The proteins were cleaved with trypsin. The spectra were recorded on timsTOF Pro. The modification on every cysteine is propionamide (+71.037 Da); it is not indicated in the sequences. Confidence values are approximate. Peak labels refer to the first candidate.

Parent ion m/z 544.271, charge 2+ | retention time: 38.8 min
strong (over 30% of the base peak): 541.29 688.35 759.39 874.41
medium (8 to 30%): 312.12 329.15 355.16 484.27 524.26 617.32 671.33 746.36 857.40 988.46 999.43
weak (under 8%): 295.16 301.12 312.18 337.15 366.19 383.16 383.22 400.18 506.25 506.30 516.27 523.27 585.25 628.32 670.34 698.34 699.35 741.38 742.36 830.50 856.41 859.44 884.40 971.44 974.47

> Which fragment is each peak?
688.35 = y6; 541.29 = y5; 874.41 = y8; 759.39 = y7; 988.46 = y9; 329.15 = b3; 484.27 = y4; 671.33 = y6-17; 524.26 = y5-17; 857.40 = y8-17; 312.12 = b3-17; 400.18 = b4; 742.36 = y7-17; 971.44 = y9-17; 301.12 = internal-NDA; 383.22 = y3; 523.27 = y5-18; 312.18 = y2; 366.19 = y3-17; 383.16 = b4-17; 856.41 = y8-18; 670.34 = y6-18; 741.38 = y7-18

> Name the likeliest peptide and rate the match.
1. VNDAFGTAHR: high, 99%